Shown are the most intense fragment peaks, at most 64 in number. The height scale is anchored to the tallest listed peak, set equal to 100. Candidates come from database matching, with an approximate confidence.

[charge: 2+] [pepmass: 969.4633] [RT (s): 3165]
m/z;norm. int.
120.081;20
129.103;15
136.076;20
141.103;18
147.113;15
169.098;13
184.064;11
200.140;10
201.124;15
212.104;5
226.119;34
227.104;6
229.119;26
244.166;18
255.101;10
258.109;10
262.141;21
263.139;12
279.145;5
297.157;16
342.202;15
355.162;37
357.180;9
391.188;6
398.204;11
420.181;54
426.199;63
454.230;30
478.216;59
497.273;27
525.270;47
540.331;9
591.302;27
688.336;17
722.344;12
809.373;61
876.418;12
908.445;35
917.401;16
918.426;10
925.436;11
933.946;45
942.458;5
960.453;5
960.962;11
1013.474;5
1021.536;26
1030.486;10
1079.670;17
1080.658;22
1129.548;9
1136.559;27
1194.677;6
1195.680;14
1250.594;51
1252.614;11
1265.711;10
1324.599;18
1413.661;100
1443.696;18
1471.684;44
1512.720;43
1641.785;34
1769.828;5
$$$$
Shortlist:
1) APQEVYNDIVSMISEDK, 99%
Bonds covered: 16 of 16
Observed mass: 1936.912 Da
Marked peaks: 129.103 (y1-H2O); 136.076 (immonium Y); 141.103 (a2); 147.113 (y1); 169.098 (b2); 201.124 (int IS); 226.119 (int PQ); 229.119 (int EV); 258.109 (int QE); 262.141 (y2); 263.139 (int VY); 279.145 (b3-H2O); 297.157 (b3); 355.162 (int PQE); 357.180 (int QEV); 391.188 (y3); 398.204 (a4); 426.199 (b4); 454.230 (int PQEV); 478.216 (y4); 497.273 (a5); 525.270 (b5); 591.302 (y5); 688.336 (b6); 722.344 (y6); 809.373 (y7); 876.418 (y15-H2O²⁺); 908.445 (y8); 917.401 (b8); 925.436 (y16-NH3²⁺); 933.946 (y16²⁺); 960.453 (prec-H2O²⁺); 960.962 (prec-NH3²⁺); 1013.474 (b9-NH3); 1021.536 (y9); 1030.486 (b9); 1129.548 (b10); 1136.559 (y10); 1250.594 (y11); 1413.661 (y12); 1443.696 (b13-NH3); 1512.720 (y13); 1641.785 (y14); 1769.828 (y15)

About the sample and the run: Species of origin: Homo sapiens. The fragments were produced by HCD.